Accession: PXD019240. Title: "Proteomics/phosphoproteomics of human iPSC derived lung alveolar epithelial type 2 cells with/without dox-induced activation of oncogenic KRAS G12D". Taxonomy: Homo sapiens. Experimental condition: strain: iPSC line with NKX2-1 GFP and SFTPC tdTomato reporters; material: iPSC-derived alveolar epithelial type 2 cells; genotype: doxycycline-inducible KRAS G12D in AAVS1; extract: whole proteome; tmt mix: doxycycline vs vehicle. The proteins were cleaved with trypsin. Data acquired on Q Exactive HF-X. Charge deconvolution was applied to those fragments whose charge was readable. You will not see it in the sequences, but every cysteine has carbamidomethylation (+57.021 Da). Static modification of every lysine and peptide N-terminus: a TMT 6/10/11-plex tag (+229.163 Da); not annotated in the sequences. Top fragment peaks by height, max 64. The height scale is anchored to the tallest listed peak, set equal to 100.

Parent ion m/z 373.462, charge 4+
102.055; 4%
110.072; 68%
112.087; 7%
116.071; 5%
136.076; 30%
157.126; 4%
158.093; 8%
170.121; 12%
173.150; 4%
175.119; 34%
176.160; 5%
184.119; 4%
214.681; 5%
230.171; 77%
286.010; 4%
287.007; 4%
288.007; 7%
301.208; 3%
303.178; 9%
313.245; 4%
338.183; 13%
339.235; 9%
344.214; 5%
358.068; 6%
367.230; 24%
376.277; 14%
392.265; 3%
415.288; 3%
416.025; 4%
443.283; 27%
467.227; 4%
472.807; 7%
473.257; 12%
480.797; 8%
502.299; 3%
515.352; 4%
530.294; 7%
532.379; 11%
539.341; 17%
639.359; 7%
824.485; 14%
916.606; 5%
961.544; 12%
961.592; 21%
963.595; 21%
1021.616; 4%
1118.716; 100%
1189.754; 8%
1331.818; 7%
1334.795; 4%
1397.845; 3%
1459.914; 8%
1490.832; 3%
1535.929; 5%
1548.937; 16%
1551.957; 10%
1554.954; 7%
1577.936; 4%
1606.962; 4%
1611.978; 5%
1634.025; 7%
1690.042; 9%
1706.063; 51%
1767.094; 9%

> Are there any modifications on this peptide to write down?
No reportable modification.

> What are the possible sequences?
HYHKEYR (99%)

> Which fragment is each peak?
102.055 -> Imm-E, 110.072 -> Imm-H, 112.087 -> Imm-R-NH3, 136.076 -> Imm-Y, 158.093 -> y1-NH3+, 175.119 -> y1+, 184.119 -> b1++, 230.171 -> whole tag, 338.183 -> y2+, 339.235 -> a1+, 367.230 -> b1+, 467.227 -> y3+, 502.299 -> a2+, 530.294 -> b2+, 639.359 -> a3+, 824.485 -> y4+, 961.544 -> y5+, 1490.832 -> precursor+